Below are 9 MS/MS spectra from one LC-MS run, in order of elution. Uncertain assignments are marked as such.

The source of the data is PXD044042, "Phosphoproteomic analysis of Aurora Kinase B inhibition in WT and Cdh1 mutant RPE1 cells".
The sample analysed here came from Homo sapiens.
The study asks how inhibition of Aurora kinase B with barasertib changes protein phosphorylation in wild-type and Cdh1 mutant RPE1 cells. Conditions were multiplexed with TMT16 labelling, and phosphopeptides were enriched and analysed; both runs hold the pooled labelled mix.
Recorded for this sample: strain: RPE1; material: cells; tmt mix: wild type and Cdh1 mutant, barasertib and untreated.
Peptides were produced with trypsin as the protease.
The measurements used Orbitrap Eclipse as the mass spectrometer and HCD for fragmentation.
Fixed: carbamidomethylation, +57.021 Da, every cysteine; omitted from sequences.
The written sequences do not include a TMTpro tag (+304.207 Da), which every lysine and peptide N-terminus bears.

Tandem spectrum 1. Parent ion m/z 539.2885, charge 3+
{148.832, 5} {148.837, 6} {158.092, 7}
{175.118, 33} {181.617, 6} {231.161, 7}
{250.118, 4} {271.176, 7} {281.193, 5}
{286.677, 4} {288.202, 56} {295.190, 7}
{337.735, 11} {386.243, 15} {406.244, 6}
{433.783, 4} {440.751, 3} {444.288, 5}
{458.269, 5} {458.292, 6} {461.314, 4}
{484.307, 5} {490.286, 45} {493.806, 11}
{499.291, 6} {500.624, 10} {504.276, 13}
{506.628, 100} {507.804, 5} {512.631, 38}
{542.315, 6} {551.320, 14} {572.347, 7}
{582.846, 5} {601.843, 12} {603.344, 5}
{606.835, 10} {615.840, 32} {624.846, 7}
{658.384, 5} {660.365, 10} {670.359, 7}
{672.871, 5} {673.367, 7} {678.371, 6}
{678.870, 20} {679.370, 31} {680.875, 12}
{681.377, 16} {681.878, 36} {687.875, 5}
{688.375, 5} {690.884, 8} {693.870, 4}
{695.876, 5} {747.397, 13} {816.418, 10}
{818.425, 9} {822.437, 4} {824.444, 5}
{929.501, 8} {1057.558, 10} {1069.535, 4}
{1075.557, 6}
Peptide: RQLS(+79.97)SGVSEIR
Chance of being right: 99%
Observed mass: 1614.844 Da | Order taken from the database: L3-S4, S8-E9
Ion assignments: 158.09 is y1-NH3, 175.12 is y1, 231.16 is b1(2+), 271.18 is y2-NH3, 286.68 is b2-NH3(2+), 288.20 is y2, 295.19 is b2(2+), 386.24 is b4-H3PO4(2+), 458.27 is b6-H3PO4(2+), 461.31 is b1, 504.28 is y4, 506.63 is p-H3PO4(3+), 507.80 is b7-H3PO4(2+), 551.32 is b8-H3PO4(2+), 572.35 is b2-NH3, 603.34 is y5, 615.84 is b9-H3PO4(2+), 660.37 is y6, 747.40 is y7, 816.42 is y8-H3PO4, 929.50 is y9-H3PO4, 1057.56 is y10-H3PO4

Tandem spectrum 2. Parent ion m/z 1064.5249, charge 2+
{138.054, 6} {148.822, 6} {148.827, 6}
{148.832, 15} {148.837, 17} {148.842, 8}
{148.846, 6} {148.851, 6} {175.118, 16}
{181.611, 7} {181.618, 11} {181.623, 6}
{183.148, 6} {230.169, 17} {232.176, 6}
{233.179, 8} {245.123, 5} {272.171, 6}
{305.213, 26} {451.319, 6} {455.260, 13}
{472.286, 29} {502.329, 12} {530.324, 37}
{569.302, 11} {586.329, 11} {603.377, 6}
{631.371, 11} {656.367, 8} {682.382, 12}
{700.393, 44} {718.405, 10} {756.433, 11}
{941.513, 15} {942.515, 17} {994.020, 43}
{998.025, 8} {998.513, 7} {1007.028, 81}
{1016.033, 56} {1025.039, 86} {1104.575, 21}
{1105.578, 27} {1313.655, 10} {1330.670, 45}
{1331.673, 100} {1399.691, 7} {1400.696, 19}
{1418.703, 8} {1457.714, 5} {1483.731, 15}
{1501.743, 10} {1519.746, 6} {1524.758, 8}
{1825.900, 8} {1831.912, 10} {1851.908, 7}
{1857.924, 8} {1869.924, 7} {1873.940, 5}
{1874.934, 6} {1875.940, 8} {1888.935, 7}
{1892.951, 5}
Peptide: PQTS(+79.97)PEYGQGINPISR
Chance of being right: 99%
Observed mass: 2127.035 Da | Order taken from the database: P1-Q2, P5-E6, G8-Q9, G10-I11, P13-S15
Ion assignments: 175.12 is y1, 245.12 is y2-NH3, 305.21 is tag ion, 455.26 is y4-NH3, 472.29 is y4, 502.33 is a2, 530.32 is b2, 569.30 is y5-NH3, 586.33 is y5, 603.38 is a3, 631.37 is b3, 682.38 is y6-NH3, 700.39 is b4-H3PO4, 756.43 is y7, 941.51 is y9, 942.52 is y9 isotope, 1104.58 is y10, 1105.58 is y10 isotope, 1313.66 is y12-NH3, 1330.67 is y12, 1399.69 is y13-H3PO4

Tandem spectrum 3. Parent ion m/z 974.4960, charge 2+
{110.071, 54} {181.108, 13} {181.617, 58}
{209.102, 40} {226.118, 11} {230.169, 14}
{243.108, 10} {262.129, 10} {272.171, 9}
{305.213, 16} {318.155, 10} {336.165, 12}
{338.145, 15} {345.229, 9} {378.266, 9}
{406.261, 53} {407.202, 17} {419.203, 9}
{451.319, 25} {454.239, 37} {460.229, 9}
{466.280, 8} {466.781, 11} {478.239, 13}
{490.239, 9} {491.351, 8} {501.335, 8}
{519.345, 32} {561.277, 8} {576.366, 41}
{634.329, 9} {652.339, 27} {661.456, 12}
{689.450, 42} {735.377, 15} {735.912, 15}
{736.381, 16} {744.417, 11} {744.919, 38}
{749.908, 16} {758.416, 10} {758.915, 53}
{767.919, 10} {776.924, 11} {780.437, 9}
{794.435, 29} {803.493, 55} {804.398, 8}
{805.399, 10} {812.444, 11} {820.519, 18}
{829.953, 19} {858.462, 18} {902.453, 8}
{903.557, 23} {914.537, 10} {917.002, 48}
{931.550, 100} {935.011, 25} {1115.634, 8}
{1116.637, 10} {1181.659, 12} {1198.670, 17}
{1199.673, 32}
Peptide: TIGLNQPST(+79.97)PTHAAGV
Chance of being right: 98%
Observed mass: 1946.977 Da | Order taken from the database: P7-S8, P10-T11, H12-V16
Ion assignments: 110.07 is imm(H), 181.11 is int HA-CO, 209.10 is int HA, 226.12 is int QP, 243.11 is int NQ, 305.21 is tag ion, 318.16 is int PTH-H2O, 336.17 is int PTH, 378.27 is a1, 406.26 is b1, 407.20 is int PTHA, 454.24 is y5, 460.23 is y10-H3PO4(2+), 478.24 is int PTHAA, 491.35 is a2, 501.34 is b2-H2O, 519.35 is b2, 576.37 is b3, 634.33 is y7-H2O, 652.34 is y7, 661.46 is a4, 689.45 is b4, 735.38 is y8-H3PO4, 803.49 is b5, 903.56 is a6, 931.55 is b6, 1115.63 is b8, 1116.64 is b8 isotope, 1198.67 is b9-H3PO4

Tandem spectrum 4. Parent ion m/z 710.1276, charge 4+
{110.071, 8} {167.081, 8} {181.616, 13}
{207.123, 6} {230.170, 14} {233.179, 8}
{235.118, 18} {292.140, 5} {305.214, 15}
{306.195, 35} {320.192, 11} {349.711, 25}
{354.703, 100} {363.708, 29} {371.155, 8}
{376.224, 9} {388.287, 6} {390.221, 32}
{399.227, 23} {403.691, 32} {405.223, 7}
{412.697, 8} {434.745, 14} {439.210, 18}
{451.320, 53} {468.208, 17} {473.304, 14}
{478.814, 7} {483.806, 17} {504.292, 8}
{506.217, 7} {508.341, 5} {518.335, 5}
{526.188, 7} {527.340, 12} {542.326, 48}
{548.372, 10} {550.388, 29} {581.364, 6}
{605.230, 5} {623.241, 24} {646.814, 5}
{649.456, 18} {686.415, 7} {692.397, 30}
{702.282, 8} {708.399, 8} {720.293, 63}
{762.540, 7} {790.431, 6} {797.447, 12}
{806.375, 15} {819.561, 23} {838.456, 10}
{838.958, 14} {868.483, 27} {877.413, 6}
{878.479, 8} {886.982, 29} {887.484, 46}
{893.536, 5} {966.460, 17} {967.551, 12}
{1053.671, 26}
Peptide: PAS(+79.97)PSAAVPPGTDHDPHGLVVK
Chance of being right: 99%
Observed mass: 2836.481 Da | Order taken from the database: P1-A2, S3-A7, P10-D15
Ion assignments: 110.07 is imm(H), 292.14 is int PHG, 305.21 is tag ion, 371.16 is int PGTD, 405.22 is int PHGL, 451.32 is y1, 468.21 is int PPGTD, 473.30 is b2, 478.81 is y6(2+), 504.29 is int PHGLV, 527.34 is y7(2+), 542.33 is b3-H3PO4, 550.39 is y2, 623.24 is int PGTDHD, 649.46 is y3, 762.54 is y4, 797.45 is b6-H3PO4, 806.38 is b5-H2O, 819.56 is y5, 838.46 is y13(2+), 838.96 is y13(2+) isotope, 868.48 is b7-H3PO4, 877.41 is b6-H2O, 886.98 is y14(2+), 887.48 is y14(2+) isotope, 966.46 is b7, 967.55 is b8-H3PO4, 1053.67 is y7

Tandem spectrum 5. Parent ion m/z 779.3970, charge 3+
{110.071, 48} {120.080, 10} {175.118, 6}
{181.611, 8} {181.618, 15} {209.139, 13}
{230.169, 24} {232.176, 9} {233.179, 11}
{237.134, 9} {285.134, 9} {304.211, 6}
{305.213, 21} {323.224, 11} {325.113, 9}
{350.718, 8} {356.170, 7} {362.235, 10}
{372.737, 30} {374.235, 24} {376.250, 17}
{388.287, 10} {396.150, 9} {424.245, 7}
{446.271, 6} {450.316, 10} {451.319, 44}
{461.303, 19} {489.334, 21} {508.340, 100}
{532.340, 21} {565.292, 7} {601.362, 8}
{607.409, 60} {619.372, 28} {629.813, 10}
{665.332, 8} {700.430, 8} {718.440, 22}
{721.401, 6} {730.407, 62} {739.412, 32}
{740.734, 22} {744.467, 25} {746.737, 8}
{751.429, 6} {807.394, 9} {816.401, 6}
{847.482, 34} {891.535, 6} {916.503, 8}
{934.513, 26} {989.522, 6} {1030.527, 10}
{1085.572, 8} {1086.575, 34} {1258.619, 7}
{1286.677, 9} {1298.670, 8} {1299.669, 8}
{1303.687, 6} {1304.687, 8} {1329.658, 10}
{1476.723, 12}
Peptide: GVASVESSS(+79.97)GEAFHVGK
Chance of being right: 65%
Runners-up: GVASVESS(+79.97)SGEAFHVGK (30%)
The peaks do not settle the modification site.
Observed mass: 2335.169 Da
Ion assignments (top candidate): 110.07 is imm(H), 120.08 is imm(F), 209.14 is int HV-CO, 237.13 is int HV, 285.13 is int FH, 304.21 is y3(2+), 305.21 is tag ion, 356.17 is int AFH, 362.24 is b1, 372.74 is y4(2+), 446.27 is y5(2+), 451.32 is y1, 461.30 is b2, 508.34 is y2, 532.34 is b3, 601.36 is b4-H2O, 607.41 is y3, 619.37 is b4, 700.43 is b5-H2O, 718.44 is b5, 744.47 is y4, 746.74 is p-H3PO4(3+), 816.40 is b14-H3PO4(2+), 847.48 is b6, 891.54 is y5, 916.50 is b7-H2O, 934.51 is b7, 1304.69 is y10-H3PO4

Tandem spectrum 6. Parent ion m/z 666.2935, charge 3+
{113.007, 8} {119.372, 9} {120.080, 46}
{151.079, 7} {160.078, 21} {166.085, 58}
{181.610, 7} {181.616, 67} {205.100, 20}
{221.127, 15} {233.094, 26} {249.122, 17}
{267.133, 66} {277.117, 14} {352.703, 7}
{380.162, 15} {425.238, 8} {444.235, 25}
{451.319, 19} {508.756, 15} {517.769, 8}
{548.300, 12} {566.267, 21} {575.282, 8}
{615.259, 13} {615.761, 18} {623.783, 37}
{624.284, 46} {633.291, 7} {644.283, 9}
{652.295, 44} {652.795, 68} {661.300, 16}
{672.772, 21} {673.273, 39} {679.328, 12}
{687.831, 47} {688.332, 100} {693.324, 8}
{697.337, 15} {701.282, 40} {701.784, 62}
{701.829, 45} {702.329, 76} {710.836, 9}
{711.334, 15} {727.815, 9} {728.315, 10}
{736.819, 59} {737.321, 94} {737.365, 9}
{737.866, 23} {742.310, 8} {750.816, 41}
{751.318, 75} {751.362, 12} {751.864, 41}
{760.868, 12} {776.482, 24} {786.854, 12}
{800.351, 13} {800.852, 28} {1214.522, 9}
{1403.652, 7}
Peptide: AGDRNS(+79.97)EDDGVVMTF
Chance of being right: 99%
Observed mass: 1995.859 Da | Order taken from the database: A1-D3, N5-D8
Ion assignments: 120.08 is imm(F), 166.09 is y1, 249.12 is y2-H2O, 267.13 is y2, 352.70 is b4(2+), 380.16 is y3-H2O, 444.24 is b6-H3PO4(2+), 508.76 is b7-H3PO4(2+), 548.30 is b3, 566.27 is b8-H3PO4(2+), 615.26 is b8(2+), 615.76 is b8(2+) isotope, 623.78 is b9-H3PO4(2+), 624.28 is b9-H3PO4(2+) isotope, 652.30 is b10-H3PO4(2+), 652.80 is b10-H3PO4(2+) isotope, 672.77 is b9(2+), 701.28 is b10(2+), 701.78 is b10(2+) isotope, 701.83 is b11-H3PO4(2+), 702.33 is b11-H3PO4(2+) isotope, 742.31 is b11-NH3(2+), 750.82 is b11(2+), 751.36 is b12-H3PO4(2+), 800.35 is b12(2+)

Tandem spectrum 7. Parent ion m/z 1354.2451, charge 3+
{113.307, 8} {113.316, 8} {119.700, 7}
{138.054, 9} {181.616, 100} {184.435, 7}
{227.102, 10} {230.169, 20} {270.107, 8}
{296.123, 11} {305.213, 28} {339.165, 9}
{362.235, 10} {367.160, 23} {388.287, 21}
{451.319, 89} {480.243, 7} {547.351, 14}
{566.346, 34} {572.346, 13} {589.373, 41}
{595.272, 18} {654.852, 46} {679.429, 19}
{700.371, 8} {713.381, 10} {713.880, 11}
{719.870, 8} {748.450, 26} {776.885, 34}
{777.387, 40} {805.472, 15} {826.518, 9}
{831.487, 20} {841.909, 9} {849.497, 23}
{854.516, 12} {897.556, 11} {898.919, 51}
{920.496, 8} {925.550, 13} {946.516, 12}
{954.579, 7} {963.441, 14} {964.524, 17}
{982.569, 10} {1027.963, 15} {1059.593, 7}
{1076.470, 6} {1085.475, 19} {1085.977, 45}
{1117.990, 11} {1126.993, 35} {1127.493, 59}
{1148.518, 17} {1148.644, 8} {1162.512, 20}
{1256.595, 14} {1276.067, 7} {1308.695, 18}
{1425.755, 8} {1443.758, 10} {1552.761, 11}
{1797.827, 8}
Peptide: GARPPAAGPGGDEDEDEEDT(+79.97)APES(+79.97)ALDTS(+79.97)LDK
Chance of being right: 95%
Observed mass: 4059.713 Da | Order taken from the database: A2-R3, P4-A6, P9-D12, E13-D14, E15-D16, T20-S29
Ion assignments: 227.10 is int PE, 305.21 is tag ion, 362.24 is b1, 451.32 is y1, 566.35 is y2, 572.35 is b3-NH3, 589.37 is b3, 654.85 is b12(2+), 679.43 is y3, 748.45 is y4-H3PO4, 776.89 is b14(2+), 777.39 is b14(2+) isotope, 826.52 is a6, 849.50 is y5-H3PO4, 854.52 is b6, 897.56 is a7, 898.92 is b16(2+), 925.55 is b7, 954.58 is a8, 963.44 is b17(2+), 964.52 is y6-H3PO4, 982.57 is b8, 1027.96 is b18(2+), 1076.47 is b19-H2O(2+), 1085.48 is b19(2+), 1085.98 is b19(2+) isotope, 1126.99 is b20-H3PO4(2+), 1127.49 is b20-H3PO4(2+) isotope, 1148.64 is y8-H3PO4, 1162.51 is b21-H3PO4(2+), 1308.70 is b12, 1552.76 is b14

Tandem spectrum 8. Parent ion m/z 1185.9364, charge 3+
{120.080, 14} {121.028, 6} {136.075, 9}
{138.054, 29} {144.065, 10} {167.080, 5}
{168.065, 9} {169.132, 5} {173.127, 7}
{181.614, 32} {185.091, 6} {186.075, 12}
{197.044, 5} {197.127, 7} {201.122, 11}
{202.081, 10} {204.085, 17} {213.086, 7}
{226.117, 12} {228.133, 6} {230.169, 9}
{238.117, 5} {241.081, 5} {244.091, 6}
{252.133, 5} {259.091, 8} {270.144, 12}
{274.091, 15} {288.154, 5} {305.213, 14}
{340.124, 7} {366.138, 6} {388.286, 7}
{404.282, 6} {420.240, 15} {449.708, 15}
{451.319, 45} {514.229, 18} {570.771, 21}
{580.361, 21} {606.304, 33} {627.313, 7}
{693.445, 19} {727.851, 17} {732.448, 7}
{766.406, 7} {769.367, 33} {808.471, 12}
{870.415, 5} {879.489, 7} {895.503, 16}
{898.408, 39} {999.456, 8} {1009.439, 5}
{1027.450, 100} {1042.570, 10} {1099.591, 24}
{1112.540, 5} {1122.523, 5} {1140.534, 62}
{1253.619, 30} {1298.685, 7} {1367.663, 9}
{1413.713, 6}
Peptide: DGEYEELLNSSSISSLLDAQGFSDLEK with an M+1 precursor
Chance of being right: 99%
Observed mass: 3554.787 Da (M+1 peak) | Order taken from the database: G2-E3, S10-L17, A19-Q20
Ion assignments: 120.08 is imm(F), 136.08 is imm(Y), 173.13 is int SI-CO, 201.12 is int SI, 202.08 is int NS, 228.13 is int LN, 241.08 is int EE-H2O, 259.09 is int EE, 270.14 is int SSI-H2O, 288.15 is int SSI, 305.21 is tag ion, 420.24 is b1, 451.32 is y1, 580.36 is y2, 606.30 is b3, 693.45 is y3, 769.37 is b4, 808.47 is y4, 870.42 is a5, 895.50 is y5, 898.41 is b5, 999.46 is a6, 1009.44 is b6-H2O, 1027.45 is b6, 1042.57 is y6, 1099.59 is y7, 1112.54 is a7, 1122.52 is b7-H2O, 1140.53 is b7, 1253.62 is b8, 1298.69 is y9, 1367.66 is b9, 1413.71 is y10

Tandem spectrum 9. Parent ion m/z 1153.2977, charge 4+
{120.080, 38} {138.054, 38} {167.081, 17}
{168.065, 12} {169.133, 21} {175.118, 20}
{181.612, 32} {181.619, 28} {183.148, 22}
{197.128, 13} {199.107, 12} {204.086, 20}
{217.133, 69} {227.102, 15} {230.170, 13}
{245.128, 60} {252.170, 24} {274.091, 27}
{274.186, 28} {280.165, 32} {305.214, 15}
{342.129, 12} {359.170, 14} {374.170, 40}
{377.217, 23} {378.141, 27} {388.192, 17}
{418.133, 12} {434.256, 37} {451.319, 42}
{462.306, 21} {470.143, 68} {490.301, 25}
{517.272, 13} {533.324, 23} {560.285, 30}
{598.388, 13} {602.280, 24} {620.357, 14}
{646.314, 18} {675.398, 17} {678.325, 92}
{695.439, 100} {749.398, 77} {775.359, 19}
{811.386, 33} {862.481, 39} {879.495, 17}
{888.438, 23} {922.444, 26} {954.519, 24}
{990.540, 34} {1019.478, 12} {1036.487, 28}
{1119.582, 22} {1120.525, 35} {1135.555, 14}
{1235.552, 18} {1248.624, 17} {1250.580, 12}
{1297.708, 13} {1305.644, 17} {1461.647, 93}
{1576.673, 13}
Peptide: EEDPFNVDSS(+79.97)SLTGPVADTNLDFFQSDPFVGSDPFK with an M+1 precursor
Chance of being right: 25%
Runners-up: EEDPFNVDS(+79.97)SSLTGPVADTNLDFFQSDPFVGSDPFK with an M+1 precursor (25%); EEDPFNVDSSS(+79.97)LTGPVADTNLDFFQSDPFVGSDPFK with an M+1 precursor (15%); EEDPFNVDSSSLTGPVADTNLDFFQS(+79.97)DPFVGSDPFK with an M+1 precursor (10%)
The peaks do not settle the modification site.
Observed mass: 4609.162 Da (M+1 peak)
Ion assignments (top candidate): 120.08 is imm(F), 305.21 is tag ion, 342.13 is int EDP, 359.17 is int PFN, 434.26 is b1, 451.32 is y1, 598.39 is y2, 678.33 is b3, 695.44 is y3, 879.50 is y5-H2O, 922.44 is b5, 954.52 is y6, 1036.49 is b6, 1135.56 is b7, 1250.58 is b8, 1297.71 is y9